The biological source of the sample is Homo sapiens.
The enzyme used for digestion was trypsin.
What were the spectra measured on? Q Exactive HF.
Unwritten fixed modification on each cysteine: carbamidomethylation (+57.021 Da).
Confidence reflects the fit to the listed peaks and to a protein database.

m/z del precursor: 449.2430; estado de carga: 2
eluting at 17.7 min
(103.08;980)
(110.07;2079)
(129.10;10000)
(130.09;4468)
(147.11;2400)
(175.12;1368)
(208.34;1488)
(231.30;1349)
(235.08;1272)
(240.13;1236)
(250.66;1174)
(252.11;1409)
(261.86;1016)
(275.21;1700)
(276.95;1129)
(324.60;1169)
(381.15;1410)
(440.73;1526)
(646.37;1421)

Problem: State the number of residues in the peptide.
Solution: 7 residues long.

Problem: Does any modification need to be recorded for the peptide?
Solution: Modifications to report: none.

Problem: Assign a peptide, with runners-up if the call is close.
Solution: NHELEKK (confidence 0.98)

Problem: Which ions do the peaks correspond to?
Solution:
147.11: y1
275.21: y2
646.37: y5
252.11: b2
381.15: b3
129.10: y1-H2O
130.09: y1-NH3
235.08: b2-NH3
440.73: parent-NH3^2
110.07: immonium H

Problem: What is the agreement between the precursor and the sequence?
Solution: The m/z calculates to 449.2431, so the error is -0.1 ppm.